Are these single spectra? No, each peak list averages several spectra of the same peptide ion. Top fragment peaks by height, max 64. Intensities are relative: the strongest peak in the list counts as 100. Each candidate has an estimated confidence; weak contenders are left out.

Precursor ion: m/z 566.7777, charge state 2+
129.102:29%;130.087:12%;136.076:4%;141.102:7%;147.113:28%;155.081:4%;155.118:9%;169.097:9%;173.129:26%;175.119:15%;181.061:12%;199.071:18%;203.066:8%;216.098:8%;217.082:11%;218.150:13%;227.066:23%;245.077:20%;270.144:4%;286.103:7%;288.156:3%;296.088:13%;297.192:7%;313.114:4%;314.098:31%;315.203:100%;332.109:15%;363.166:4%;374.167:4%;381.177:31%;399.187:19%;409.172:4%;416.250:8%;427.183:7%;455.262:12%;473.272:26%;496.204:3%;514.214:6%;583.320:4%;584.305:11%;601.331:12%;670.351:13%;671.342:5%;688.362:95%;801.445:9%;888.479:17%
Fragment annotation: y1 147.113, y2 218.150, y3 315.203, y4 416.250, y5 473.272, y6 601.331, y7 688.362, y8 801.445, y9 888.479, b2 245.077, b3 332.109, y1-H2O 129.102, y1-NH3 130.087, y3-H2O 297.192, y5-H2O 455.262, y6-H2O 583.320, y6-NH3 584.305, y7-H2O 670.351, y7-NH3 671.342, b2-H2O 227.066, b3-H2O 314.098, b4-H2O 427.183, b5-H2O 514.214, a2 217.082, internal-PA-CO 141.102, internal-PA 169.097, internal-DS 203.066, internal-SQ 216.098, internal-TPA 270.144, internal-SIS 288.156, internal-SQGT 374.167
Suggested sequence: EDSISQGTPAK
Match confidence: almost certain, 99%
PTMs: none
Formula: C46H77N13O20
Bond coverage: 9 of 10

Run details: Species sampled: Escherichia coli. Spectra were acquired by HCD fragmentation.